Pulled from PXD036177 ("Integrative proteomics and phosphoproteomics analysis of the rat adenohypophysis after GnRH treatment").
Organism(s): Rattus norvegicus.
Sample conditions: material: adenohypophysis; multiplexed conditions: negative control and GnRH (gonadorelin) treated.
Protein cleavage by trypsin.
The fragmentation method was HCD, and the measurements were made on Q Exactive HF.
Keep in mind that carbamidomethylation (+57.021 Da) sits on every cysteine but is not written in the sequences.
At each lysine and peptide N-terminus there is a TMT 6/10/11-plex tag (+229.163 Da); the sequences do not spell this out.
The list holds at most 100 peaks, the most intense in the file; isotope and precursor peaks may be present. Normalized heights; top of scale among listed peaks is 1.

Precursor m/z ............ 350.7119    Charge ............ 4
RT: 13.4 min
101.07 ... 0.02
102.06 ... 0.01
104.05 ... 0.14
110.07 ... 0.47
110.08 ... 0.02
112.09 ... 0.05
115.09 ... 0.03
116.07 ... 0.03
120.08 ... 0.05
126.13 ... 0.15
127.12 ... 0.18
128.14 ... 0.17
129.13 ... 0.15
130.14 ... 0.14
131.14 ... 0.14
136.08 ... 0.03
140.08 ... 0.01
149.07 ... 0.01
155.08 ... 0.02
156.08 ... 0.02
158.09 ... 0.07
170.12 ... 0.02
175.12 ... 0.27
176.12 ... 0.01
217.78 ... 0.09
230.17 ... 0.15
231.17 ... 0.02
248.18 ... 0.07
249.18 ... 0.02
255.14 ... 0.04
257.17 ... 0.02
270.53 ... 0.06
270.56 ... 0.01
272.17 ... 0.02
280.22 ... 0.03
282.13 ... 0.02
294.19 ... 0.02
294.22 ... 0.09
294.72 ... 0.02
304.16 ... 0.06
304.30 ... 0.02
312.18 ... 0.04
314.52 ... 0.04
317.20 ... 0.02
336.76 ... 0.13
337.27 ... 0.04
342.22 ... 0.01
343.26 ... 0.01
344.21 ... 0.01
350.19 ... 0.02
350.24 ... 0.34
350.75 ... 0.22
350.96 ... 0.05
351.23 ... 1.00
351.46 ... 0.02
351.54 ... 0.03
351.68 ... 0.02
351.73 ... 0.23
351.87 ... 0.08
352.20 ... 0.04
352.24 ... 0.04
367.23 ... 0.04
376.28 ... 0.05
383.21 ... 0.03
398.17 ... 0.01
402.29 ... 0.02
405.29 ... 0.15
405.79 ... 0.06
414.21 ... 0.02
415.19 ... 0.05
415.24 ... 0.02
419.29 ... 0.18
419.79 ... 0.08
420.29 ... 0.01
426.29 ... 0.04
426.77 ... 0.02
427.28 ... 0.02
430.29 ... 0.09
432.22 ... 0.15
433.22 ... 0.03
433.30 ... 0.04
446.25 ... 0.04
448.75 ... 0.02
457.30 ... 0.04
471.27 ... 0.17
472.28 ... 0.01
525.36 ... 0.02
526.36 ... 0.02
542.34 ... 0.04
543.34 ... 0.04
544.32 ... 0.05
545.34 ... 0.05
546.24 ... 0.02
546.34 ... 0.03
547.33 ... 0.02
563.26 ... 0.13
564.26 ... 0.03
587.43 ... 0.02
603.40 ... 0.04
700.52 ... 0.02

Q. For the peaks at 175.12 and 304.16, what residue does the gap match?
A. The match is glutamate (E): gap 129.04, residue mass 129.04.

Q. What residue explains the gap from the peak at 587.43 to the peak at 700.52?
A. Gap 113.09: leucine or isoleucine (L/I), residue mass 113.08.

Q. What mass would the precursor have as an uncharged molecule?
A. Taking the proton mass 1.00728 off the m/z and then multiplying by 4 gives 1398.818 Da.

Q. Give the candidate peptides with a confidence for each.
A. KLHMQER (prob. 0.99)

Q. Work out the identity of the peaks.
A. 101.07 Q immonium, 102.06 E immonium, 104.05 M immonium, 110.07 H immonium, 112.09 R-NH3 immonium, 126.13 reporter ion, 127.12 reporter ion, 128.14 reporter ion, 129.13 reporter ion, 130.14 reporter ion, 131.14 reporter ion, 158.09 y1-NH3, 175.12 y1, 176.12 y1 isotope, 230.17 cleaved tag, 231.17 cleaved tag isotope, 282.13 y4^2+, 294.22 b1^2+, 294.72 b1^2+ isotope, 304.16 y2, 414.21 y3-H2O, 415.19 y3-NH3, 419.29 b3^2+, 419.79 b3^2+ isotope, 420.29 b3^2+ 2nd isotope, 432.22 y3, 433.22 y3 isotope, 546.24 y4-NH3, 563.26 y4, 564.26 y4 isotope, 587.43 b1, 700.52 b2

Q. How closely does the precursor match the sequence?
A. Taking 350.7116 as the calculated m/z, the error equals +1.0 ppm.